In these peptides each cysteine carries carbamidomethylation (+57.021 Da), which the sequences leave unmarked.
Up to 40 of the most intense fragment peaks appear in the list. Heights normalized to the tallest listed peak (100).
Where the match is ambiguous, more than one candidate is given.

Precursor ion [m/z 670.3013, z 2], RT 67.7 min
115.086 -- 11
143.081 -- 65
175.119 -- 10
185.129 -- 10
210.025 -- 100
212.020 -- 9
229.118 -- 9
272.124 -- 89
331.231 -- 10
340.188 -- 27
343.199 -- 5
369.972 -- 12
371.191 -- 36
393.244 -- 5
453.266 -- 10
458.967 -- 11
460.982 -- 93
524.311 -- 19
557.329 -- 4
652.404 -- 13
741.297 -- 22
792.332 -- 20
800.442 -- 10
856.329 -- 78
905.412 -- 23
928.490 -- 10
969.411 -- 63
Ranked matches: {"AAEVIDCATM[Oxidation]SR": 0.99}
Modifications: oxidation on M10
Chemical formula: C52H90N16O21S2
Error: -2.0 ppm
Matched intensity: 56%
Backbone bonds with an ion: 6 of 11
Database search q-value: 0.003
From protein: Isocitrate dehydrogenase [NADP] (idh, Q88FS1)
Position in protein: 219-230
Protein's organism: Pseudomonas putida
Neutral mass: 1338.588 Da
Peak assignments: 272.124 [b3], 856.329 [y7], 143.081 [b2], 969.411 [y8], 371.191 [b4], 905.412 [y8-CH4SO], 741.297 [y6], 792.332 [y7-CH4SO], 115.086 [a2], 175.119 [y1], 229.118 [int. EV], 343.199 [a4]

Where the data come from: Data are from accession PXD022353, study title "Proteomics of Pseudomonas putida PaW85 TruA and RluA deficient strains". In terms of species, the sample is from Pseudomonas putida KT2440. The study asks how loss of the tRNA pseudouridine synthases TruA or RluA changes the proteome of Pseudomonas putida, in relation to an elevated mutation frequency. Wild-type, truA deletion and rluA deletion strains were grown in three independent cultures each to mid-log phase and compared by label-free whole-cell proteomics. Sample conditions: strain: PaW85 (KT2440 isogenic); material: whole cells; genotype: wild type; medium: M9 glucose + casamino acids; time: mid-log phase. The sample was digested using trypsin. Instrument = LTQ Orbitrap XL.